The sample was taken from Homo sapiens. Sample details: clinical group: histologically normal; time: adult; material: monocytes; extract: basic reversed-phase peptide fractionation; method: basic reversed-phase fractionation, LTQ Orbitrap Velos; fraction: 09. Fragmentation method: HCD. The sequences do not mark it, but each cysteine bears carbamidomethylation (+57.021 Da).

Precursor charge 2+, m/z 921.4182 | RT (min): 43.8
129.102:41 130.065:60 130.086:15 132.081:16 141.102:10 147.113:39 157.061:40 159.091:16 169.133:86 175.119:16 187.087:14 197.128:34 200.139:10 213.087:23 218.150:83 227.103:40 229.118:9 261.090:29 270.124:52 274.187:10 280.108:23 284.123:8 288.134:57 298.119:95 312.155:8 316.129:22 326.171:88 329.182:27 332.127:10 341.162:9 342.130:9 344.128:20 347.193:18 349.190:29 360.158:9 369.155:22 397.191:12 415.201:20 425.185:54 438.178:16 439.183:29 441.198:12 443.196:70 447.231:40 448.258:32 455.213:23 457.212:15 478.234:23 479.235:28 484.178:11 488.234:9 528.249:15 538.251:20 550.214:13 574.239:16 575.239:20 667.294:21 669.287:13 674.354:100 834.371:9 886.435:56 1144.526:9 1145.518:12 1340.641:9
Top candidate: EWADPVEEPDPEVMAK (0.99)
Calculated mass: 1840.8189 Da | Observed mass: 1840.822 Da | Order not shown by the fragments: E1-W2, A3-D4, P5-V6, P9-D10, P11-E12
Assignments: 674.354 is y6, 298.119 is b2-18, 326.171 is PVE internal, 218.150 is y2, 288.134 is a2, 886.435 is y8, 129.102 is y1-18, 147.113 is y1, 448.258 is y4, 439.183 is EPDP internal, 349.190 is y3, 455.213 is PVEE internal, 316.129 is b2, 369.155 is b3-18, 667.294 is PVEEPD internal, 538.251 is PDPEV internal, 159.091 is W immonium, 528.249 is PEVMA internal, 457.212 is PEVM internal, 130.086 is y1-17, 669.287 is PDPEVM internal, 441.198 is DPVE internal, 484.178 is b4-18, 200.139 is y2-18, 360.158 is EVM internal, 1340.641 is y12, 1144.526 is y10, 342.130 is EPD internal, 284.123 is ADP internal, 312.155 is DPV internal